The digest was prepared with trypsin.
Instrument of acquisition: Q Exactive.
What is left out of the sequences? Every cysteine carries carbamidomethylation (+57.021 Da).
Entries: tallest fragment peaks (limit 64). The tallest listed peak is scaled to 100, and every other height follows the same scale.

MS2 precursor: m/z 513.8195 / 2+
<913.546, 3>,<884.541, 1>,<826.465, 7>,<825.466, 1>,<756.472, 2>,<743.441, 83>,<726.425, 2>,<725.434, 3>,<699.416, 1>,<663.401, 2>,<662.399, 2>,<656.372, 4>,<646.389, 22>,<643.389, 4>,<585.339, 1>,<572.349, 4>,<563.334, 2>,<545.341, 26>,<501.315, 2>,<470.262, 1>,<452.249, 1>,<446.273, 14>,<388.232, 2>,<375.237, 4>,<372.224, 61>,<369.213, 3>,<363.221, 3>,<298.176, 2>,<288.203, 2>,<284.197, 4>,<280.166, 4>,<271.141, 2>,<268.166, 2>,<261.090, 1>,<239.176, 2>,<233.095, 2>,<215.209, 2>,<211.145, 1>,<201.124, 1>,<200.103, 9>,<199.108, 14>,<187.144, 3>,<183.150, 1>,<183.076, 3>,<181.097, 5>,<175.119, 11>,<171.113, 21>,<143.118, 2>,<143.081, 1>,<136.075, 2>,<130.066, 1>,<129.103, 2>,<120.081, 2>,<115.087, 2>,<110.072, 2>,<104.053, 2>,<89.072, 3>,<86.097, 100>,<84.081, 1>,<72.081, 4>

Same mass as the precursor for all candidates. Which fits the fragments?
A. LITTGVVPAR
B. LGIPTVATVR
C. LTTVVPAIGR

B (LGIPTVATVR). Matched b and y ion counts: 3 for A, 10 for B and 2 for C.

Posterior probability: 99%
Labelled peaks: {"Imm-V": 72.081, "Imm-L/I": 86.097, "a(2)": 143.118, "b(2)": 171.113, "y(1)": 175.119, "int PT-H2O": 181.097, "int IP-CO": 183.150, "int PT": 199.108, "int TV": 201.124, "int IP": 211.145, "int GIP": 268.166, "int PTV-H2O": 280.166, "b(3)": 284.197, "int PTV": 298.176, "y(7)-H2O 2+": 363.221, "int GIPT": 369.213, "y(7) 2+": 372.224, "y(3)": 375.237, "y(4)": 446.273, "int PTVAT": 470.262, "y(5)": 545.341, "y(6)": 646.389, "y(7)-H2O": 725.434, "y(7)": 743.441, "y(9)": 913.546}